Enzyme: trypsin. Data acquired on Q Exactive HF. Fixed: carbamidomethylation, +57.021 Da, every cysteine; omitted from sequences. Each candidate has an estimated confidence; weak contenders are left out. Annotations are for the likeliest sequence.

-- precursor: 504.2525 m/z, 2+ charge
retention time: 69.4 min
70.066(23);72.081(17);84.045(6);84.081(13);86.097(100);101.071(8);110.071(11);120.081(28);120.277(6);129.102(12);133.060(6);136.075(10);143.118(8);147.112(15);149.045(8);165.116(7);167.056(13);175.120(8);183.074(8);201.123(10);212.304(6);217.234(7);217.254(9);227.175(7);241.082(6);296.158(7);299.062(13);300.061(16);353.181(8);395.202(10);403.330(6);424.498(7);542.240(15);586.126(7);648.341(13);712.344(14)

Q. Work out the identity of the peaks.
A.
- 84.045: a1
- 86.097: L/I immonium
- 101.071: Q immonium
- 136.075: Y immonium
- 175.120: y1
- 183.074: b2
- 296.158: b3
- 353.181: b4
- 395.202: y3
- 542.240: y4
- 648.341: y6-CH4SO
- 712.344: y6

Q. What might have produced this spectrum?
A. [-17.0265]-QAIGLM[+15.9949]GYR (0.99)

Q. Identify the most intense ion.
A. m/z 86.097 corresponds to L/I immonium, i.e. the immonium ion of leucine or isoleucine.